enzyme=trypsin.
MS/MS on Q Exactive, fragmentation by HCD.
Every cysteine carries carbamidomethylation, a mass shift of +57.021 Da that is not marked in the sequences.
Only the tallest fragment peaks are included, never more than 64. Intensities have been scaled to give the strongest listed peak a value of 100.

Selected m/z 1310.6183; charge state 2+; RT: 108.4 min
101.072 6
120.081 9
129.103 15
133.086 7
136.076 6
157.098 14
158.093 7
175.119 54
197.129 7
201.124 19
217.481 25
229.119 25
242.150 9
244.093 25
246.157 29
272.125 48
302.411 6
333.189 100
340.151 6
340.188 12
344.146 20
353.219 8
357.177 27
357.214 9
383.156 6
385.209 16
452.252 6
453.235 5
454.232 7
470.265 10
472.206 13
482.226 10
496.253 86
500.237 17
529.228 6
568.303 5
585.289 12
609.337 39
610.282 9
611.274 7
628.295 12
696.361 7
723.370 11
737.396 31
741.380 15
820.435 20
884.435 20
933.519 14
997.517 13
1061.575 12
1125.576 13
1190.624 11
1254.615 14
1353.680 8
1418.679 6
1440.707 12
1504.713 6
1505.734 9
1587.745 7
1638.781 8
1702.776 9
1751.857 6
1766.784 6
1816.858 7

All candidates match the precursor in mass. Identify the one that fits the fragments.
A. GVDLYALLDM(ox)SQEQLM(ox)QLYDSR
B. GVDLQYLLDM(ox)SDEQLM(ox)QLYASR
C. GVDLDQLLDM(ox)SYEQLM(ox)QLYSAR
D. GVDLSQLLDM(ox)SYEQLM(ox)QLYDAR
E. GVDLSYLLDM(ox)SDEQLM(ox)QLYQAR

Option: C; peptide: GVDLDQLLDM(ox)SYEQLM(ox)QLYSAR.

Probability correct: 0.99
Matched peaks: imm Q = 101.072, a2 = 129.103, imm Y = 136.076, b2 = 157.098, y1-NH3 = 158.093, y1 = 175.119, internal-DL-CO = 201.124, internal-DL = 229.119, internal-QL = 242.150, internal-DQ = 244.093, y2 = 246.157, b3 = 272.125, y3 = 333.189, internal-DLD = 344.146, internal-LDQ = 357.177, a4 = 357.214, b4 = 385.209, internal-LDQL = 470.265, internal-DLDQ = 472.206, b5-H2O = 482.226, y4 = 496.253, b5 = 500.237, y5 = 609.337, b6-H2O = 610.282, b6-NH3 = 611.274, b6 = 628.295, b7-H2O = 723.370, y6 = 737.396, b7 = 741.380, y7-CH4SO = 820.435, y7 = 884.435, y8-CH4SO = 933.519, y8 = 997.517, y9-CH4SO = 1061.575, y9 = 1125.576, y10-CH4SO = 1190.624, y10 = 1254.615, y11-CH4SO = 1353.680, y12-CH4SO = 1440.707, y12 = 1504.713, y13-CH4SO = 1587.745, y14-CH4SO = 1702.776, y14 = 1766.784